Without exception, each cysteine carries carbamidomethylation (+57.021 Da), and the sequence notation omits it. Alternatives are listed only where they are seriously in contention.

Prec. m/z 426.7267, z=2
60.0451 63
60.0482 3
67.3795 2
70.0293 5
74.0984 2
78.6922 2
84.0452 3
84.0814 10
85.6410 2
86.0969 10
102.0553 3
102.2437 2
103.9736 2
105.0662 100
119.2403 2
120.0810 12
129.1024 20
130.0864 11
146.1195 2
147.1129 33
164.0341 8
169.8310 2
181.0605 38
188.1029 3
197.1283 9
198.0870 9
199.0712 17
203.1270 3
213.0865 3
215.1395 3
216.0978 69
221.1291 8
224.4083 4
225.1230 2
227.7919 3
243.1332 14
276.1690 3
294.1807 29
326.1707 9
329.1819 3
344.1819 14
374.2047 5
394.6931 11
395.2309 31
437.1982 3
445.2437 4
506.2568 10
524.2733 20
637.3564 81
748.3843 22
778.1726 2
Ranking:
* SQLETFK | firm, 99%
Modifications: none
Theoretical neutral mass: 851.4389 Da
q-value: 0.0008
Protein match: Gfo/Idh/MocA-like oxidoreductase N-terminal domain-containing protein (BJF96_g6071, A0A2J8C1F0)
Protein's organism: Verticillium dahliae
Precursor neutral mass: 851.439 Da
Stretches of unproven order: S1-Q2
What each peak is:
60.0451 63 a1
60.0482 3 ?
67.3795 2 ?
70.0293 5 ?
74.0984 2 ?
78.6922 2 ?
84.0452 3 immonium E-H2O
84.0814 10 immonium K-NH3
85.6410 2 ?
86.0969 10 immonium L/I
102.0553 3 immonium E
102.2437 2 ?
103.9736 2 ?
105.0662 100 ?
119.2403 2 ?
120.0810 12 immonium F
129.1024 20 y1-H2O
130.0864 11 y1-NH3
146.1195 2 ?
147.1129 33 y1
164.0341 8 ?
169.8310 2 ?
181.0605 38 ?
188.1029 3 a2
197.1283 9 ?
198.0870 9 b2-H2O
199.0712 17 b2-NH3
203.1270 3 ?
213.0865 3 ?
215.1395 3 LE-CO internal
216.0978 69 b2
221.1291 8 ?
224.4083 4 ?
225.1230 2 LE-H2O internal
227.7919 3 ?
243.1332 14 LE internal
276.1690 3 y2-H2O
294.1807 29 y2
326.1707 9 LET-H2O internal
329.1819 3 b3
344.1819 14 LET internal
374.2047 5 y6-H2O++
394.6931 11 ?
395.2309 31 y3
437.1982 3 ?
445.2437 4 ?
506.2568 10 y4-H2O
524.2733 20 y4
637.3564 81 y5
748.3843 22 y6-NH3
778.1726 2 ?

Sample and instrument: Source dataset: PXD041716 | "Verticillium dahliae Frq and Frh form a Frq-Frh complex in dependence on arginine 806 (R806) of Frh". Source species: Verticillium dahliae JR2. Experimental condition: strain: JR2; material: mycelium; medium: simulated xylem medium; time: 2 days; extract: GFP pull-down eluate. The protease here was trypsin. Run on Q Exactive HF. The software merged each recognised isotope cluster into one peak at charge 1.